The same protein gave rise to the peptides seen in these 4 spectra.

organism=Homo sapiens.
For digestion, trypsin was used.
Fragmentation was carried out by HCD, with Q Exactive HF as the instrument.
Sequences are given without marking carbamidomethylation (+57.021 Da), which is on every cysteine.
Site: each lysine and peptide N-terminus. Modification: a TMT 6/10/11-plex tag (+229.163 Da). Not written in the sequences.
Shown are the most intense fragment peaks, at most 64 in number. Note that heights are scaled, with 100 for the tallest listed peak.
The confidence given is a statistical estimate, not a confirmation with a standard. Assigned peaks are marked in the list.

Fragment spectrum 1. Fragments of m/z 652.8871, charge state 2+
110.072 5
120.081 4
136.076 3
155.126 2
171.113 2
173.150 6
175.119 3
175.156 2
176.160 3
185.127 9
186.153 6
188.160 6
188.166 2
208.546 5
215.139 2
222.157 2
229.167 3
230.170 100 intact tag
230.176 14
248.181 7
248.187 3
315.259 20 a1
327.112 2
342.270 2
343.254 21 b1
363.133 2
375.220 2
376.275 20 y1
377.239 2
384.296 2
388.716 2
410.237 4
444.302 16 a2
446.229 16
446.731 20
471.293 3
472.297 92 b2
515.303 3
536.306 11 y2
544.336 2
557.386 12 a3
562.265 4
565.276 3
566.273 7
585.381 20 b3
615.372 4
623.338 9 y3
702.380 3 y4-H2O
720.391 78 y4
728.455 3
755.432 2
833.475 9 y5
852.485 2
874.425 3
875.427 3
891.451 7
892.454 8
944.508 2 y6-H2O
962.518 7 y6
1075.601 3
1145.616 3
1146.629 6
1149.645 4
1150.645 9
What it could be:
1. IEIPSCK: 99%

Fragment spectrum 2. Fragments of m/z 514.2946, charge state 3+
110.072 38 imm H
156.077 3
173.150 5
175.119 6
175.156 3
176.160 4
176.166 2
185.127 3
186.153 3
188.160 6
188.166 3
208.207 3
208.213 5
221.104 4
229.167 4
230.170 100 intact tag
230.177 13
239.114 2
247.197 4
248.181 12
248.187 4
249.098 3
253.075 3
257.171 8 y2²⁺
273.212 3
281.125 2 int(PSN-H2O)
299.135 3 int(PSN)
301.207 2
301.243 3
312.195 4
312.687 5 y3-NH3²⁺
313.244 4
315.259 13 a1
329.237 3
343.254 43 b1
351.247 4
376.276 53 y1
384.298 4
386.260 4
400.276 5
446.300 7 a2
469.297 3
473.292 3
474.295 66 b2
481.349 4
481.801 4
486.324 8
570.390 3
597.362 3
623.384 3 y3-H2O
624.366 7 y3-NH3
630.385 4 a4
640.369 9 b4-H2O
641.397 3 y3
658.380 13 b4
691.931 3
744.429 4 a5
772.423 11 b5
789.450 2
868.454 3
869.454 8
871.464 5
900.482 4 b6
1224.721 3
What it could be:
1. LMPSNQQHK: 99%

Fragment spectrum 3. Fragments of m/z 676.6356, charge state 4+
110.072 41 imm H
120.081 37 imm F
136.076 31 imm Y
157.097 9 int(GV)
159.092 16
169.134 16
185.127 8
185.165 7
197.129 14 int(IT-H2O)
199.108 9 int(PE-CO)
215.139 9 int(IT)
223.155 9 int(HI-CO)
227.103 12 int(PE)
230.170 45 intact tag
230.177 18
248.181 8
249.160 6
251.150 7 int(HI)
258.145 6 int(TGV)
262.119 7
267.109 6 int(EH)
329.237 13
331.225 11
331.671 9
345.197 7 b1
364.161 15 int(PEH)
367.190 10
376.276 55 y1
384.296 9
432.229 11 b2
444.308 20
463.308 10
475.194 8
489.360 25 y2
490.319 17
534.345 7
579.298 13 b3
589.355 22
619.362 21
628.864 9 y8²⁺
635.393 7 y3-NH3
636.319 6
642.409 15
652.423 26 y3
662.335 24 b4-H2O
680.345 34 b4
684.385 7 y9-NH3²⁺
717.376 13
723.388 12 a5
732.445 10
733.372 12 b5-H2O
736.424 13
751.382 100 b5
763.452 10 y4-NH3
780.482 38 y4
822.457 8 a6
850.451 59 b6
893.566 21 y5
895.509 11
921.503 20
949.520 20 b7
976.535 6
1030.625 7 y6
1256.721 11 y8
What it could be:
1. DSFTAVVITGVQPEHIQYLK: 99%

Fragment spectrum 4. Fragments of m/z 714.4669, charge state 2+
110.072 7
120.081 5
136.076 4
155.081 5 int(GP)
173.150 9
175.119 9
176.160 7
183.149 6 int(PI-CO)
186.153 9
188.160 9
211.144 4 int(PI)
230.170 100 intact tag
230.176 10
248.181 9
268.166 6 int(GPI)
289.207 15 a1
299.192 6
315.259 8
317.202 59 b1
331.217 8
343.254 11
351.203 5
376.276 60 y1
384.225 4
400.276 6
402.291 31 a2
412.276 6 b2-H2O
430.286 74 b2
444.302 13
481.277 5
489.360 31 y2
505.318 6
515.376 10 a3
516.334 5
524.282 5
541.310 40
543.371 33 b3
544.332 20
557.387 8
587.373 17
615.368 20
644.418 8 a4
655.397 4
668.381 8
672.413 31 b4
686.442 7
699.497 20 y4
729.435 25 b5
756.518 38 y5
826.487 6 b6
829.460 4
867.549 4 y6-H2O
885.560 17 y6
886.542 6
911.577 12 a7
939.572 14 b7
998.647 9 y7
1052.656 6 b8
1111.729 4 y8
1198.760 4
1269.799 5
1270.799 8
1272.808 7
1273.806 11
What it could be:
1. SIIEGPIIK: 99%

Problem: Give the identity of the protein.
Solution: Structural maintenance of chromosomes flexible hinge domain-containing protein 1 (SMCHD1, A6NHR9).